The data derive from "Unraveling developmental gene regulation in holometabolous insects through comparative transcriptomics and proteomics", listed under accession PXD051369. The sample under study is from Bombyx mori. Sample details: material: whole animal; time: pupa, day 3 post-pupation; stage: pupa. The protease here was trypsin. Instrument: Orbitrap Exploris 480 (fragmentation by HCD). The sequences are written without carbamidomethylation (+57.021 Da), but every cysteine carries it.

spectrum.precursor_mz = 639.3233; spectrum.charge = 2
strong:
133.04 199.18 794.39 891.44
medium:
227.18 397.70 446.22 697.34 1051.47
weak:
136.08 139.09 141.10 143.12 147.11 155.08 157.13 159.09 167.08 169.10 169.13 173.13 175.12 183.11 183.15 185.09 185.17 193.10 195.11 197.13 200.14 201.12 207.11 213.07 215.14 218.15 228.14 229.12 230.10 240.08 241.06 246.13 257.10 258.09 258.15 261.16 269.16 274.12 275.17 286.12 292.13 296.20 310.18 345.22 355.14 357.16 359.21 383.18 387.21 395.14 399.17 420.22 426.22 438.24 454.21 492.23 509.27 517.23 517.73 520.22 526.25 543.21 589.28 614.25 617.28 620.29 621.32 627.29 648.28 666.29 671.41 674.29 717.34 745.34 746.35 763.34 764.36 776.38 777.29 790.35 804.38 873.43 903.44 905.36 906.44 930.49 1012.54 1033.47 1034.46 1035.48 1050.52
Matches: {"IICPPGMAYGAK": "very high"}
Species: Bombyx mori
Observed mass: 1276.632 Da
Residues whose order the peaks leave open: G6-M7
Peak identities: Imm-C(cam) = 133.04 | Imm-Y = 136.08 | y1 = 147.11 | PG internal = 155.08 | PP internal = 195.11 | a2 = 199.18 | y2-H2O = 200.14 | y2-NH3 = 201.12 | y2 = 218.15 | b2 = 227.18 | CP-CO internal = 230.10 | IC-CO internal = 246.13 | CP internal = 258.09 | y3-NH3 = 258.15 | IC internal = 274.12 | y3 = 275.17 | PGM internal = 286.12 | AYG internal = 292.13 | PGMA internal = 357.16 | a3 = 359.21 | PPGM internal = 383.18 | b3 = 387.21 | y8^2+ = 397.70 | y4-H2O = 420.22 | y4 = 438.24 | y9^2+ = 446.22 | PPGMA internal = 454.21 | y5 = 509.27 | y10-NH3^2+ = 517.73 | PGMAY internal = 520.22 | PPGMAY internal = 617.28 | y7 = 697.34 | y8 = 794.39 | y9 = 891.44 | y10 = 1051.47